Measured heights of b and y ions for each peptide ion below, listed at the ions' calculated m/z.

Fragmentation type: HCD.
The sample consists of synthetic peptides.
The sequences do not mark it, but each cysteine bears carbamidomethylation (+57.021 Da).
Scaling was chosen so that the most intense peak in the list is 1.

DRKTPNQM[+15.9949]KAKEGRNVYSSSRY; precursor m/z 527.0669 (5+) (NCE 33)
#1 182.081 : 0.11 y1
#2 251.143 : 0.15 b4^2
#3 272.135 : 0.05 b2
#4 356.690 : 0.15 b6^2
#5 396.205 : 0.12 b10^3
#6 400.230 : 0.15 b3
#7 425.214 : 0.19 y3
#8 438.903 : 0.19 b11^3
#9 482.576 : 0.08 y12^3
#10 494.237 : 0.07 b8^2
#11 501.278 : 0.28 b4
#12 506.255 : 0.20 y13^3
#13 512.246 : 0.63 y4
#14 548.953 : 0.09 y14^3
#15 558.285 : 0.18 b9^2
#16 593.803 : 0.07 b10^2
#17 594.791 : 0.42 y10^2
#18 597.965 : 0.11 y15^3
#19 599.278 : 0.98 y5
#20 623.995 : 0.17 b16^3
#21 640.651 : 0.08 y16^3
#22 659.313 : 1.00 y11^2
#23 678.666 : 0.21 y17^3
#24 711.016 : 0.27 y18^3
#25 712.374 : 0.07 b6
#26 723.360 : 0.57 y12^2
#27 758.879 : 0.31 y13^2
#28 762.342 : 0.15 y6

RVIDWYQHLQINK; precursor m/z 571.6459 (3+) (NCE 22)
#1 147.113 : 0.24 y1
#2 261.156 : 0.15 y2
#3 369.261 : 0.03 b3
#4 374.240 : 0.09 y3
#5 376.724 : 0.27 y6^2
#6 417.219 : 0.06 b6^2
#7 484.288 : 0.63 b4
#8 502.298 : 0.19 y4
#9 549.778 : 0.46 b8^2
#10 606.320 : 0.28 b9^2
#11 615.325 : 1.00 y9^2
#12 670.349 : 0.74 b10^2
#13 670.367 : 0.74 b5
#14 726.891 : 0.41 b11^2
#15 729.380 : 0.04 y11^2
#16 752.441 : 0.27 y6
#17 783.912 : 0.45 b12^2
#18 833.430 : 0.16 b6
#19 880.500 : 0.12 y7
#20 961.489 : 0.16 b7

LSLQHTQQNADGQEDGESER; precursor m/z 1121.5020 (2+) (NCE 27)
#1 175.119 : 0.17 y1
#2 304.162 : 0.05 y2
#3 314.207 : 0.03 b3
#4 391.194 : 0.20 y3
#5 442.266 : 0.05 b4
#6 577.258 : 0.78 y5
#7 579.325 : 0.29 b5
#8 680.373 : 0.31 b6
#9 692.285 : 0.19 y6
#10 808.431 : 0.16 b7
#11 821.327 : 0.13 y7
#12 900.873 : 0.64 y16^2
#13 936.490 : 0.14 b8
#14 964.902 : 0.17 y17^2
#15 1006.407 : 1.00 y9
#16 1021.444 : 0.26 y18^2
#17 1050.533 : 0.14 b9
#18 1064.960 : 0.15 y19^2
#19 1192.471 : 0.18 y11
#20 1236.597 : 0.55 b11
#21 1293.618 : 0.05 b12
#22 1306.514 : 0.24 y12
#23 1421.677 : 0.05 b13
#24 1434.573 : 0.15 y13
#25 1550.719 : 0.07 b14
#26 1562.631 : 0.19 y14
#27 1663.679 : 0.35 y15
#28 1665.746 : 0.38 b15
#29 1800.738 : 0.09 y16
#30 1851.810 : 0.06 b17

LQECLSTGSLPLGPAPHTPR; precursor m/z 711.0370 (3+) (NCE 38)
#1 175.119 : 0.41 y1
#2 242.150 : 0.53 b2
#3 255.643 : 0.05 y4^2
#4 272.172 : 0.31 y2
#5 304.169 : 0.33 y5^2
#6 371.193 : 0.17 b3
#7 373.219 : 0.12 y3
#8 416.725 : 0.33 y8^2
#9 473.267 : 0.09 y9^2
#10 510.278 : 0.10 y4
#11 521.793 : 0.34 y10^2
#12 531.223 : 0.13 b4
#13 578.335 : 0.05 y11^2
#14 607.331 : 0.52 y5
#15 678.368 : 0.08 y6
#16 775.421 : 0.63 y7
#17 832.442 : 0.94 y8
#18 945.526 : 0.27 y9
#19 1042.579 : 1.00 y10
#20 1299.717 : 0.10 y13
#21 1487.797 : 0.08 y15

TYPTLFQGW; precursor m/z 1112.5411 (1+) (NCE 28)
#1 205.097 : 0.04 y1
#2 262.119 : 0.02 y2
#3 265.118 : 0.07 b2
#4 362.171 : 0.03 b3
#5 390.177 : 0.13 y3
#6 463.219 : 0.05 b4
#7 537.246 : 0.17 y4
#8 576.303 : 0.13 b5
#9 650.330 : 0.07 y5
#10 723.371 : 0.17 b6
#11 751.377 : 0.02 y6
#12 848.430 : 1.00 y7
#13 851.430 : 0.10 b7
#14 908.451 : 0.06 b8
#15 1011.493 : 0.04 y8

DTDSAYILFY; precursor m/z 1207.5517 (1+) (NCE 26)
#1 182.081 : 0.01 y1
#2 217.082 : 0.02 b2
#3 329.150 : 0.11 y2
#4 332.109 : 0.02 b3
#5 419.141 : 0.05 b4
#6 442.234 : 0.03 y3
#7 490.178 : 0.29 b5
#8 555.318 : 0.04 y4
#9 653.241 : 1.00 b6
#10 718.381 : 0.04 y5
#11 766.325 : 0.97 b7
#12 879.409 : 0.47 b8
#13 1026.478 : 0.16 b9

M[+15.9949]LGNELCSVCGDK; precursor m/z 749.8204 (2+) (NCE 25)
#1 147.113 : 0.10 y1
#2 261.127 : 0.70 b2
#3 262.140 : 0.04 y2
#4 318.148 : 0.18 b3
#5 319.161 : 0.32 y3
#6 432.191 : 0.21 b4
#7 469.707 : 0.01 y8^2
#8 479.192 : 0.59 y4
#9 534.228 : 0.01 y9^2
#10 561.234 : 0.33 b5
#11 578.260 : 0.14 y5
#12 591.250 : 0.02 y10^2
#13 619.761 : 0.06 y11^2
#14 665.292 : 0.50 y6
#15 674.318 : 0.17 b6
#16 676.303 : 0.05 y12^2
#17 825.323 : 0.85 y7
#18 834.348 : 0.06 b7
#19 921.380 : 0.02 b8
#20 938.407 : 0.63 y8
#21 1020.449 : 0.06 b9
#22 1067.450 : 0.31 y9
#23 1180.479 : 0.05 b10
#24 1181.493 : 0.32 y10
#25 1238.514 : 1.00 y11
#26 1351.598 : 0.08 y12

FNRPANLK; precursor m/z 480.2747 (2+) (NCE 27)
#1 147.113 : 0.68 y1
#2 260.197 : 0.27 y2
#3 262.119 : 0.06 b2
#4 349.719 : 0.03 y6^2
#5 350.680 : 0.27 b6^2
#6 374.240 : 0.06 y3
#7 406.741 : 0.08 y7^2
#8 407.222 : 0.18 b7^2
#9 418.220 : 0.29 b3
#10 445.277 : 0.02 y4
#11 515.273 : 0.02 b4
#12 542.330 : 0.27 y5
#13 586.310 : 0.13 b5
#14 698.431 : 0.07 y6
#15 700.353 : 1.00 b6
#16 812.474 : 0.08 y7
#17 813.437 : 0.75 b7

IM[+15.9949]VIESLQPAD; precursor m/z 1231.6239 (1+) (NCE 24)
#1 205.082 : 0.02 y2
#2 261.127 : 0.02 b2
#3 302.135 : 0.06 y3
#4 360.195 : 0.07 b3
#5 430.193 : 0.14 y4
#6 473.279 : 0.10 b4
#7 543.277 : 0.01 y5
#8 602.322 : 0.13 b5
#9 630.309 : 0.04 y6
#10 689.354 : 0.12 b6
#11 759.352 : 0.06 y7
#12 802.438 : 0.26 b7
#13 872.436 : 0.01 y8
#14 930.496 : 1.00 b8
#15 971.504 : 0.01 y9
#16 1027.549 : 0.02 b9
#17 1098.586 : 0.05 b10

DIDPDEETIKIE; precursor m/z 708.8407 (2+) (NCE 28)
#1 148.060 : 0.16 y1
#2 229.118 : 0.63 b2
#3 261.145 : 0.30 y2
#4 344.145 : 0.40 b3
#5 389.239 : 0.49 y3
#6 441.198 : 0.02 b4
#7 502.324 : 0.11 y4
#8 537.272 : 1.00 y9^2
#9 556.225 : 0.01 b5
#10 578.772 : 0.01 b10^2
#11 594.785 : 0.21 y10^2
#12 603.371 : 0.15 y5
#13 635.314 : 0.01 b11^2
#14 732.414 : 0.12 y6
#15 814.310 : 0.02 b7
#16 861.456 : 0.12 y7
#17 915.358 : 0.06 b8
#18 976.483 : 0.11 y8
#19 1028.442 : 0.04 b9
#20 1073.536 : 0.54 y9
#21 1156.537 : 0.01 b10
#22 1188.563 : 0.25 y10
#23 1269.621 : 0.01 b11

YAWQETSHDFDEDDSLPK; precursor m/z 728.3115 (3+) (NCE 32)
#1 147.113 : 0.10 y1
#2 235.108 : 0.25 b2
#3 244.166 : 1.00 y2
#4 357.250 : 0.06 y3
#5 421.187 : 0.05 b3
#6 444.282 : 0.14 y4
#7 549.246 : 0.01 b4
#8 559.309 : 0.09 y5
#9 659.283 : 0.11 y11^2
#10 674.336 : 0.06 y6
#11 702.799 : 0.05 y12^2
#12 753.323 : 0.11 y13^2
#13 803.378 : 0.09 y7
#14 817.844 : 0.17 y14^2
#15 881.874 : 0.11 y15^2
#16 918.405 : 0.09 y8
#17 974.913 : 0.29 y16^2
#18 1010.432 : 0.16 y17^2
#19 1065.474 : 0.11 y9
#20 1180.500 : 0.15 y10
#21 1317.559 : 0.07 y11
#22 1404.591 : 0.05 y12
#23 1634.682 : 0.01 y14

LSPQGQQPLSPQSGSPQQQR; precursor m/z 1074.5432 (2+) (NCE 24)
#1 175.119 : 0.04 y1
#2 298.176 : 0.01 b3
#3 303.178 : 0.03 y2
#4 426.235 : 0.02 b4
#5 431.236 : 0.03 y3
#6 483.256 : 0.01 b5
#7 559.295 : 0.01 y4
#8 600.292 : 0.01 y11^2
#9 611.315 : 0.09 b6
#10 656.347 : 0.17 y5
#11 705.360 : 0.01 y13^2
#12 739.373 : 0.30 b7
#13 743.379 : 0.03 y6
#14 769.390 : 0.01 y14^2
#15 800.401 : 0.06 y7
#16 833.419 : 0.01 y15^2
#17 836.426 : 0.04 b8
#18 861.930 : 0.04 y16^2
#19 887.433 : 0.07 y8
#20 925.959 : 0.01 y17^2
#21 949.510 : 0.10 b9
#22 974.485 : 1.00 y18^2
#23 1015.492 : 0.01 y9
#24 1018.001 : 0.04 y19^2
#25 1036.542 : 0.18 b10
#26 1112.544 : 0.45 y10
#27 1133.595 : 0.01 b11
#28 1199.576 : 0.19 y11
#29 1261.654 : 0.02 b12
#30 1312.660 : 0.01 y12
#31 1348.686 : 0.02 b13
#32 1405.707 : 0.01 b14
#33 1409.713 : 0.39 y13
#34 1492.739 : 0.04 b15
#35 1537.772 : 0.06 y14
#36 1665.830 : 0.01 y15
#37 1717.850 : 0.01 b17
#38 1722.852 : 0.02 y16
#39 1845.909 : 0.01 b18
#40 1850.910 : 0.01 y17
#41 1973.968 : 0.01 b19